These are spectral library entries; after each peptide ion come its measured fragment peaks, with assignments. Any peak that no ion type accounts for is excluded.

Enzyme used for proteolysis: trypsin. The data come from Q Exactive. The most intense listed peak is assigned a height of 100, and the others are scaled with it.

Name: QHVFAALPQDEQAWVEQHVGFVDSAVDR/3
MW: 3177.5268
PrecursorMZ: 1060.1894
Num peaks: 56
101.072 12 a1
110.072 47 immonium H
120.081 31 immonium F
157.134 6 int AL-CO
159.092 20 immonium W
175.119 64 y1
185.129 13 int AL
209.140 6 int HV-CO
226.119 10 int PQ
237.134 11 int HV
248.114 43 b2-H2O
249.098 92 b2-NH3
266.125 61 b2
290.148 21 y2
323.146 13 y6-NH3^2
341.145 22 int PQD
347.184 18 b3-H2O
348.166 41 b3-NH3
365.193 70 b3
389.216 13 y3
470.189 13 int PQDE
494.249 13 b4-H2O
495.237 33 b4-NH3
512.264 6 b4
547.284 65 y5
565.287 12 b5-H2O
566.272 43 b5-NH3
583.297 17 b5
598.244 18 int PQDEQ
601.302 11 y11^2
636.327 15 b6-H2O
637.313 59 b6-NH3
654.341 30 b6
662.311 23 y6
749.413 20 b7-H2O
750.399 16 b7-NH3
761.381 15 y7
767.421 31 b7
908.446 21 y8
965.470 100 y9
1027.496 10 y18-H2O^2
1036.507 11 y18^2
1054.176 12 p-H2O^3
1054.526 27 p-NH3^3
1064.539 48 y10
1197.543 15 y21-H2O^2
1201.602 38 y11
1206.570 96 y21^2
1263.097 18 y22^2
1298.610 12 y23^2
1312.620 10 y12-NH3
1329.664 19 y12
1458.688 32 y13
1557.772 23 y14
1743.834 14 y15
1744.841 17 y15 13C
Certainty: 99%